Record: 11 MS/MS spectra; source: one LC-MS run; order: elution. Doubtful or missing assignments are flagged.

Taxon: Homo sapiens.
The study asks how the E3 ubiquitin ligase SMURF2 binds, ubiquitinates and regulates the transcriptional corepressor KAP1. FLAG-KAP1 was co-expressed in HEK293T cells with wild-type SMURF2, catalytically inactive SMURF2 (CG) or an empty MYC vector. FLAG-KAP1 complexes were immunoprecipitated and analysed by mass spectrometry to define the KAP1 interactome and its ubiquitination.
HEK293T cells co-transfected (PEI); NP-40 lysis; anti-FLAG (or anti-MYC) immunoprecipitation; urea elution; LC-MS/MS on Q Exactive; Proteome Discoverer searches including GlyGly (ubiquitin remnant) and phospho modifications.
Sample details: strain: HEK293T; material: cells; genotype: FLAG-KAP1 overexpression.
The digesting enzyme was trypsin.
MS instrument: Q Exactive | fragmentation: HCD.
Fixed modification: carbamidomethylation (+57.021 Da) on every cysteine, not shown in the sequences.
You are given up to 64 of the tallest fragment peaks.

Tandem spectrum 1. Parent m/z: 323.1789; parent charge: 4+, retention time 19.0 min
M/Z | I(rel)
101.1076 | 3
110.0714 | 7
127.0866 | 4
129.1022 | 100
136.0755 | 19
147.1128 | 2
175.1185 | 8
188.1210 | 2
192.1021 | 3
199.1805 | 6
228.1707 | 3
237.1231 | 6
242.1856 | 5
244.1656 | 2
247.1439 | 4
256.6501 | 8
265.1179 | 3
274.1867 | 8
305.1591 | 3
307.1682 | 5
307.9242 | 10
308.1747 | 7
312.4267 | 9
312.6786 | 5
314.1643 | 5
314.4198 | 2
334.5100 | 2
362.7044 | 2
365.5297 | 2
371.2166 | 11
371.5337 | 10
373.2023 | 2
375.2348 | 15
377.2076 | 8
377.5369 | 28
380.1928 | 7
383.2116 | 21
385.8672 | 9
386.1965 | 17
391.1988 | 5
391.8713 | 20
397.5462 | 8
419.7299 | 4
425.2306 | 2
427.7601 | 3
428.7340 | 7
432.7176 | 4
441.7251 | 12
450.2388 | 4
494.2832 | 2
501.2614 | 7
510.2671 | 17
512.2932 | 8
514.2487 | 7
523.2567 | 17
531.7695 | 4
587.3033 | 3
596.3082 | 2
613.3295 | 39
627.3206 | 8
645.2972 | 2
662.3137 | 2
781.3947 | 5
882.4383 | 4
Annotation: y1 (175.1185), y2 (274.1867), y3 (375.2348), y3++ (188.1210), y4 (512.2932), y4++ (256.6501), y5 (627.3206), y5++ (314.1643), y7++ (450.2388), y8++ (531.7695), y9+++ (397.5462), b2 (228.1707), y4-H2O (494.2832), y5-H2O++ (305.1591), y6-NH3 (781.3947), y6-NH3++ (391.1988), y7-NH3 (882.4383), y7-NH3++ (441.7251), y8-NH3++ (523.2567), y9-NH3++ (587.3033), immonium K (101.1076), immonium H (110.0714), immonium Y (136.0755)
ID: VKYTK(carb)DHTVR
Certainty: tentative
Other candidates: (carb)-VKYTKDHTVR [speculative]; VK(carb)YTKDHTVR [speculative]
The doubt is over which residue is modified.
Organism: Homo sapiens

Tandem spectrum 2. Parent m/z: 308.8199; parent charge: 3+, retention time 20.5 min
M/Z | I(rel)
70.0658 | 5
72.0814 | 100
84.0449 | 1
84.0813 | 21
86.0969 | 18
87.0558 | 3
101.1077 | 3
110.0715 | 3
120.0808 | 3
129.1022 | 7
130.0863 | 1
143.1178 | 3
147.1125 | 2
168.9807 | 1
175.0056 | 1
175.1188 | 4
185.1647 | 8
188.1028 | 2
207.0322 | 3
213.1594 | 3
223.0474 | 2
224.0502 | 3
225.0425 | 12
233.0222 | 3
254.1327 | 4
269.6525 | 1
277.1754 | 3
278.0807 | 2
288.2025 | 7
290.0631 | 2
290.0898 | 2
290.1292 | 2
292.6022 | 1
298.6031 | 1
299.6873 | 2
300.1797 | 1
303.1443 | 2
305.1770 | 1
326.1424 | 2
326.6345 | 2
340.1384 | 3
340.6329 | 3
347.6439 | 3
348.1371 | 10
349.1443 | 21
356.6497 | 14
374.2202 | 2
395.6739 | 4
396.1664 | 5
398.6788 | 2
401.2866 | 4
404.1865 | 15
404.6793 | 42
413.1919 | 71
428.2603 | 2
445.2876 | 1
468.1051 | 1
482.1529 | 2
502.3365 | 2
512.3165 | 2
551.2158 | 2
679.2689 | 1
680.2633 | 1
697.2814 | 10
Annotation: -
ID: no peptide assigned

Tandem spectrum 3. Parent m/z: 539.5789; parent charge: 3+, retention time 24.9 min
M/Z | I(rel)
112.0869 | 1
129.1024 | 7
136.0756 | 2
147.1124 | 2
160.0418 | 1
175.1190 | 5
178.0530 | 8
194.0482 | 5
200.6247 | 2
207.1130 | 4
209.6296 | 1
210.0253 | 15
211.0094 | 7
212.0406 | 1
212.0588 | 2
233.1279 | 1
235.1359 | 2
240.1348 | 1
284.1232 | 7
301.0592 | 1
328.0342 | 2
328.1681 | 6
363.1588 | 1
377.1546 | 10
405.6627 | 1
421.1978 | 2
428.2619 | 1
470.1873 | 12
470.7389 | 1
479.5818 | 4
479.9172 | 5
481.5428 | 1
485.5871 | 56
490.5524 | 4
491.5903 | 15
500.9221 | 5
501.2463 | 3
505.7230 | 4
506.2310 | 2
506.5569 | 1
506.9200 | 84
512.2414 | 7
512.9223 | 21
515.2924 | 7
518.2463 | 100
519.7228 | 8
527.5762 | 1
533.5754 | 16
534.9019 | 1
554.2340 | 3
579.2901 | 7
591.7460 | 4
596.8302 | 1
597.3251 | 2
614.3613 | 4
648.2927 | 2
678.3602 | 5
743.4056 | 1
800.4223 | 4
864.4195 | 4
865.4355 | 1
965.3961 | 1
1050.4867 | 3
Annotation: y1 (175.1190), y5 (579.2901), y6 (678.3602), y8 (864.4195), y10 (1050.4867), b3++ (200.6247), b4++ (284.1232), b6++ (377.1546), b7++ (405.6627), b8++ (470.1873), b9++ (519.7228), b11++ (591.7460), b12++ (648.2927), y4-CH4SO (428.2619), y5-CH4SO (515.2924), y6-CH4SO (614.3613), y7-CH4SO (743.4056), y8-CH4SO (800.4223), b4-H3PO4++ (235.1359), b6-H3PO4++ (328.1681), b8-H3PO4++ (421.1978), b9-H3PO4++ (470.7389), b10-H2O++ (554.2340), precursor-H3PO4+++ (506.9200), precursor-CH4SO+++ (518.2463), precursor-H2O+++ (533.5754), immonium R-NH3 (112.0869)
ID: RSRS(ph)GEGEVSGLM(ox)R
Certainty: good
Other candidates: RS(ph)RSGEGEVSGLM(ox)R [speculative]
The doubt is over which residue is modified.
Mass error: +0.7 ppm
Matched intensity: 60%
Organism: Homo sapiens

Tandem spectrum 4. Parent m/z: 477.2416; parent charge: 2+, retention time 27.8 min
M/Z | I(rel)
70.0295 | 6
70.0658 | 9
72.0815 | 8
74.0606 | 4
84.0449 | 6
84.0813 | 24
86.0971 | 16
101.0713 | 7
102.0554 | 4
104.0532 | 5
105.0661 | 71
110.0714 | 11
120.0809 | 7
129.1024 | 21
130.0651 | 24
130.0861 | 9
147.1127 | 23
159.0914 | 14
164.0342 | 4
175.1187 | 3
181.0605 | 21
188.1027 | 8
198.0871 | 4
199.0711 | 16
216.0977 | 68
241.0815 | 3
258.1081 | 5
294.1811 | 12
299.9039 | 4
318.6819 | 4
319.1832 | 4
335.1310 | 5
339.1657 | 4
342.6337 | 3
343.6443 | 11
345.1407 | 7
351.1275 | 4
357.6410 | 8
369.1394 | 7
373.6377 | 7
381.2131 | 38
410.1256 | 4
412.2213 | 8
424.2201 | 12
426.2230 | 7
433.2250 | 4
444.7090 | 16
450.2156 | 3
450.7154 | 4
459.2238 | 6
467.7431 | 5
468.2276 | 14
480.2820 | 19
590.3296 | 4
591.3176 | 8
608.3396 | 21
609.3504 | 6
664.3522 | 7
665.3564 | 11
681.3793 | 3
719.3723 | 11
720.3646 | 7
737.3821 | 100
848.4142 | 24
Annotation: y1 (147.1127), y2 (294.1811), y3 (381.2131), y4 (480.2820), y5 (608.3396), y6 (737.3821), y7++ (433.2250), b2 (216.0977), b3 (345.1407), y1-H2O (129.1024), y1-NH3 (130.0861), y5-H2O (590.3296), y5-NH3 (591.3176), y6-H2O (719.3723), y7-NH3 (848.4142), y7-H2O++ (424.2201), b2-H2O (198.0871), b2-NH3 (199.0711), a2 (188.1027), precursor-NH3++ (468.2276), internal QE (258.1081), immonium V (72.0815), immonium E-H2O (84.0449), immonium K-NH3 (84.0813), immonium Q (101.0713), immonium E (102.0554), immonium F (120.0809)
ID: SQEQVSFK as its M+1 isotope
Certainty: firm
Matched intensity: 59%
Organism: Homo sapiens

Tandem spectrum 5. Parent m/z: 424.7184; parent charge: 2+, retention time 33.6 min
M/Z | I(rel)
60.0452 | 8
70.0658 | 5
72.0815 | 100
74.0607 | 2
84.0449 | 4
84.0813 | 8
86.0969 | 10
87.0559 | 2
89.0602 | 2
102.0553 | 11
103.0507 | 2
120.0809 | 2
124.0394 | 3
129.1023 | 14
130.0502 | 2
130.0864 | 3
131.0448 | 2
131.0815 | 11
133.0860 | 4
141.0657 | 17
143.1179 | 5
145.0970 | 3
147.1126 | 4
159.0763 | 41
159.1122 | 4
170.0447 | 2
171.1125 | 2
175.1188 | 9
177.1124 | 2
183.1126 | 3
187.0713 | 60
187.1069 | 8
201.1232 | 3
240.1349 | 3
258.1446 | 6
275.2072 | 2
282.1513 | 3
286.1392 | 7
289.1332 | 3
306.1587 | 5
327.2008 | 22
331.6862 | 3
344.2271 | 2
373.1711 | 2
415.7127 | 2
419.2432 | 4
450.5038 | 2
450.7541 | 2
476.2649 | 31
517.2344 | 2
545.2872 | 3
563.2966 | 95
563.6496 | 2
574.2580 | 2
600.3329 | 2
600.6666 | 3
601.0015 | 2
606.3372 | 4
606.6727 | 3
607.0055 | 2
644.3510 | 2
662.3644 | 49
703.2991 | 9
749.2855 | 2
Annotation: y1 (175.1188), y2 (306.1587), y3 (419.2432), y4 (476.2649), y5 (563.2966), y5++ (282.1513), y6 (662.3644), y6++ (331.6862), b2 (187.0713), b3 (286.1392), b4 (373.1711), y2-NH3 (289.1332), y5-H2O (545.2872), y6-H2O (644.3510), a2 (159.0763), a3 (258.1446), precursor-H2O++ (415.7127), internal GL-CO (143.1179), internal VS-CO (159.1122), internal GL (171.1125), internal VS (187.1069), immonium S (60.0452), immonium V (72.0815), immonium E-H2O (84.0449), immonium L/I (86.0969), immonium E (102.0553)
ID: GEVSGLMR
Certainty: firm
Mass error: +0.1 ppm
Matched intensity: 75%
Organism: Homo sapiens

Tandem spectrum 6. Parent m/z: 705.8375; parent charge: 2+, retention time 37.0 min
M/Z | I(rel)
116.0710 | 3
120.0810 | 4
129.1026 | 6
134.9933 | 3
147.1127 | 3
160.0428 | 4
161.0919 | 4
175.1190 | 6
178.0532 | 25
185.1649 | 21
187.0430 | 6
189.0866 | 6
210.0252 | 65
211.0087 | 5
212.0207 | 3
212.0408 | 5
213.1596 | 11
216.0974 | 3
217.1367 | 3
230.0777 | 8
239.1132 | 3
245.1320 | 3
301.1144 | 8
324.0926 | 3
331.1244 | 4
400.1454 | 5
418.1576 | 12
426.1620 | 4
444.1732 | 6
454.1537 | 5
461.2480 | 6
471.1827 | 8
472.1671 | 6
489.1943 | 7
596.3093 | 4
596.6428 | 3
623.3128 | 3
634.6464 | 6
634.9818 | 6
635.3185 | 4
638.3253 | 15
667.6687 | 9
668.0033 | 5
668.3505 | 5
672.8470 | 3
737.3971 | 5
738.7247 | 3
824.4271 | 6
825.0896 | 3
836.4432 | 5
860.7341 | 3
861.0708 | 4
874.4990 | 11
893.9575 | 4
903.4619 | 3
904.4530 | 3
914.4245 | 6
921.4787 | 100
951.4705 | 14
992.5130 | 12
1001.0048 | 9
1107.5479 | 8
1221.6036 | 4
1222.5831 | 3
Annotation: y1 (175.1190), y5 (638.3253), y6 (737.3971), y7 (824.4271), y8 (921.4787), y8++ (461.2480), y9 (992.5130), y10 (1107.5479), y11 (1221.6036), b2 (189.0866), b4 (418.1576), b5 (489.1943), y8-H2O (903.4619), y8-NH3 (904.4530), b4-H2O (400.1454), b5-H2O (471.1827), b5-NH3 (472.1671), a2 (161.0919), internal TN (216.0974), internal ND (230.0777), internal NDA (301.1144), internal TND (331.1244), immonium F (120.0810)
ID: STNDAPSVSTFQR as its M+1 isotope
Certainty: firm
Matched intensity: 45%
Organism: Homo sapiens

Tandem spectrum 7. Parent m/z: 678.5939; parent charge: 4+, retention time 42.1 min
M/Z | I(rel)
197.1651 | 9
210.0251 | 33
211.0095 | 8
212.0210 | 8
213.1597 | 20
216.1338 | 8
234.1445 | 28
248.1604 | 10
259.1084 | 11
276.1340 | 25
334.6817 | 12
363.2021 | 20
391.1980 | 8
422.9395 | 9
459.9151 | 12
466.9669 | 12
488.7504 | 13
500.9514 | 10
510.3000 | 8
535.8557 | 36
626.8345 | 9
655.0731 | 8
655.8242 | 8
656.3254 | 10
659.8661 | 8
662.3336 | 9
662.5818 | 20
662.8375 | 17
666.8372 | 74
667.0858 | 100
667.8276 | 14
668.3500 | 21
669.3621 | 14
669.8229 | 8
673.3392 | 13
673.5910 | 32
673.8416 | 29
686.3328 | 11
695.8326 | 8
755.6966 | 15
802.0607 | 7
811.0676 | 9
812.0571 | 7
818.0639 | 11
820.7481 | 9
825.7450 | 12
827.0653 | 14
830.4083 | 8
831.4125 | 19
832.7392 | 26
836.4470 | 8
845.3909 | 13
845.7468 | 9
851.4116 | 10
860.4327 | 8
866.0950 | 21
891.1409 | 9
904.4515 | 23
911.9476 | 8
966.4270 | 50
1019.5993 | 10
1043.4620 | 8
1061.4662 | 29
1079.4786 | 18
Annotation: -
ID: not identified

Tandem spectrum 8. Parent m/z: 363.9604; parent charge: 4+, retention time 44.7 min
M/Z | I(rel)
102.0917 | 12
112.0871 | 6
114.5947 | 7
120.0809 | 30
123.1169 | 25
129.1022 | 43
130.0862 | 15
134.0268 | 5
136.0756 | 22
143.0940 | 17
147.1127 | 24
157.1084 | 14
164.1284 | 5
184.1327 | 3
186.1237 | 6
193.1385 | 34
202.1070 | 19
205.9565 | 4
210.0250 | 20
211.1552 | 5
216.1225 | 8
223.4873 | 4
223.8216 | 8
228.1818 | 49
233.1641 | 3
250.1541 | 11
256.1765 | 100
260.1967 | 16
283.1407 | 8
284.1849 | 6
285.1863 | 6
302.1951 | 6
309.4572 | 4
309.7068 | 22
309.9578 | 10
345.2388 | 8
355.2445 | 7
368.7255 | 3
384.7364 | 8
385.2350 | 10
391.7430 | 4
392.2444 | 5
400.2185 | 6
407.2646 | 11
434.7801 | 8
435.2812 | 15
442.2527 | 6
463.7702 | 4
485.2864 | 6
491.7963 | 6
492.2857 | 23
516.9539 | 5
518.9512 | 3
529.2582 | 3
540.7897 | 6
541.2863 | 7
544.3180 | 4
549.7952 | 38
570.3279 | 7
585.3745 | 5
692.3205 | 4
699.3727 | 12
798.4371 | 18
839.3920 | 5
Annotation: y1 (147.1127), y2 (260.1967), y3 (407.2646), y4 (570.3279), y5 (699.3727), y6 (798.4371), y7++ (463.7702), y8++ (492.2857), y9++ (549.7952), b2 (256.1765), b3 (355.2445), b8++ (442.2527), y1-H2O (129.1022), y1-NH3 (130.0862), y9-H2O++ (540.7897), y9-NH3++ (541.2863), b2-NH3++ (120.0809), b7-H2O++ (368.7255), a2 (228.1818), internal GK (186.1237), internal VN(deam)GK (400.2185), immonium R-NH3 (112.0871), immonium Y (136.0756)
ID: RVVN(deam)GKVEYFLK
Certainty: firm
Mass error: -0.8 ppm
Matched intensity: 56%
Organism: Homo sapiens

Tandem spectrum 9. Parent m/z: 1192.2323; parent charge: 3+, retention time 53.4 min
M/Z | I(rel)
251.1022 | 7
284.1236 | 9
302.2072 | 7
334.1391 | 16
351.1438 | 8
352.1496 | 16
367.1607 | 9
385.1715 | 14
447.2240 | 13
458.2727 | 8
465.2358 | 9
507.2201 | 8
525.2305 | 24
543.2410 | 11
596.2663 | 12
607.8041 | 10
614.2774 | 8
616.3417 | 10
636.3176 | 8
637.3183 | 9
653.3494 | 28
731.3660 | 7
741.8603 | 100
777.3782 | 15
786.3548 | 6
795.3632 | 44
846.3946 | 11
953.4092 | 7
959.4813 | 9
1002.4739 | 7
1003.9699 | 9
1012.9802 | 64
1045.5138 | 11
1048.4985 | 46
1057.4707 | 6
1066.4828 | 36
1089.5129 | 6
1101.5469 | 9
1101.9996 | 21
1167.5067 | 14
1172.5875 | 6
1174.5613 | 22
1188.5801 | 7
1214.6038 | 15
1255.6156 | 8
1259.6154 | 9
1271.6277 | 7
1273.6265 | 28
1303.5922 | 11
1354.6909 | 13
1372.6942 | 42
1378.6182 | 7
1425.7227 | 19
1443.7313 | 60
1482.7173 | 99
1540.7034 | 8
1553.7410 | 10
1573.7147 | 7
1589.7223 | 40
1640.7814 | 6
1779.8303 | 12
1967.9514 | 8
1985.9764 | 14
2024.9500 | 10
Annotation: -
ID: not identified

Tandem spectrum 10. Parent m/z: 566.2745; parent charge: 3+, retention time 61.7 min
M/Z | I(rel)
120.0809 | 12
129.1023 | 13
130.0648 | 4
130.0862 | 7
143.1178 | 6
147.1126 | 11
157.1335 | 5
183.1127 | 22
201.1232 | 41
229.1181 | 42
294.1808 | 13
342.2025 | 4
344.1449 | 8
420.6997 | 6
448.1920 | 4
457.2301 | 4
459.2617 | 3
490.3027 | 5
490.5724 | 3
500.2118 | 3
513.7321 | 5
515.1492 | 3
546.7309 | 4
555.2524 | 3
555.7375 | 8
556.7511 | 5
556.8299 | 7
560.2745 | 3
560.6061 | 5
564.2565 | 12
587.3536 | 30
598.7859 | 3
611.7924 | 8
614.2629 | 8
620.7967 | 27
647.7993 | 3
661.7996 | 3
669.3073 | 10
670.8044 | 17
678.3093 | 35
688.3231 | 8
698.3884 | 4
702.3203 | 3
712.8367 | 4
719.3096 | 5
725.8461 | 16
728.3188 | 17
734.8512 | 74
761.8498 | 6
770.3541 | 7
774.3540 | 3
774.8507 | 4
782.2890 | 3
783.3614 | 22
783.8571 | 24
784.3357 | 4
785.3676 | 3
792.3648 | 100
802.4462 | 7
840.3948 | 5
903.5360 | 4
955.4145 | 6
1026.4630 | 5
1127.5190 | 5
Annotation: y1 (147.1126), y2 (294.1808), y4 (490.3027), y5 (587.3536), y7 (802.4462), y8 (955.4145), y9 (1026.4630), y9++ (513.7321), y10++ (564.2565), y11++ (620.7967), y12++ (678.3093), y13++ (734.8512), y14++ (792.3648), b2 (229.1181), b3 (342.2025), b4 (457.2301), y1-H2O (129.1023), y1-NH3 (130.0862), y6-NH3 (698.3884), y10-H2O++ (555.2524), y10-NH3++ (555.7375), y11-H2O++ (611.7924), y12-H2O++ (669.3073), y13-H2O++ (725.8461), y14-H2O++ (783.3614), y14-NH3++ (783.8571), a2 (201.1232), precursor-H2O+++ (560.2745), precursor-NH3+++ (560.6061), internal DLD (344.1449), immonium F (120.0809)
ID: LDLDLTADSQPPVFK plus a calcium ion in place of two protons (+37.947 Da), site not determined
Certainty: good
Organism: Homo sapiens

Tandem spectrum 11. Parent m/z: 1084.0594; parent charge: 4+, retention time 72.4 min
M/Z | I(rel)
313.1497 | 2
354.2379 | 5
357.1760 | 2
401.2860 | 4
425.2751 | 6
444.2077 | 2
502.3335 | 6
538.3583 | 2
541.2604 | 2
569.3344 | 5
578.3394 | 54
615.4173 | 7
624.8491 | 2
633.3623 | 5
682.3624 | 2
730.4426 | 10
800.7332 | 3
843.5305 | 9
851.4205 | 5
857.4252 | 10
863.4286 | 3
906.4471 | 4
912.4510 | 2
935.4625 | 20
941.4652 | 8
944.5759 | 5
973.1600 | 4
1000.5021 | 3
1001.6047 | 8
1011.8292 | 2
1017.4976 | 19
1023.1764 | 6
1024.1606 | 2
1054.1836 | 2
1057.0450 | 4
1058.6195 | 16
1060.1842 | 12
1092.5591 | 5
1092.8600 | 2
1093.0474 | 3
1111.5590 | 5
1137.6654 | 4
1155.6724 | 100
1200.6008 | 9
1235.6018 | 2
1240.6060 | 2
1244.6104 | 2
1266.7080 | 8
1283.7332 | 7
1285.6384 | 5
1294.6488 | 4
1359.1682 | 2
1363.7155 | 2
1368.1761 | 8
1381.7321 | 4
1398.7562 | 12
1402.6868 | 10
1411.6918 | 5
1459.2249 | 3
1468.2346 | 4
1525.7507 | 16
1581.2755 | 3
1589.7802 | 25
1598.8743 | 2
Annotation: y3 (401.2860), y4 (502.3335), y5 (615.4173), y6 (730.4426), y7 (843.5305), y8 (944.5759), y9 (1001.6047), y10 (1058.6195), y11 (1155.6724), y11++ (578.3394), y12 (1283.7332), y13 (1398.7562), y15 (1598.8743), b3 (354.2379), b4 (425.2751), b5 (538.3583), b9 (1111.5590), b16++ (1000.5021), b17++ (1057.0450), b18++ (1092.5591), b20++ (1200.6008), b20+++ (800.7332), b22++ (1294.6488), b22+++ (863.4286), b23++ (1368.1761), b23+++ (912.4510), b24++ (1411.6918), b24+++ (941.4652), b25++ (1468.2346), b26++ (1525.7507), b26+++ (1017.4976), b27++ (1589.7802), b27+++ (1060.1842), y11-H2O (1137.6654), y11-H2O++ (569.3344), y12-NH3 (1266.7080), y12-H2O++ (633.3623), y13-NH3 (1381.7321), b21-NH3++ (1235.6018), b22-H2O++ (1285.6384), b23-H2O++ (1359.1682), b24-H2O++ (1402.6868), b25-H2O++ (1459.2249), internal PGGT (313.1497), internal LDQ (357.1760), internal SLDQ (444.2077), internal PGGTLD (541.2604)
ID: (fo)-VLLALFCHEPCRPLHQLATDSTFSLDQPGGTLDLTLIR
Certainty: fair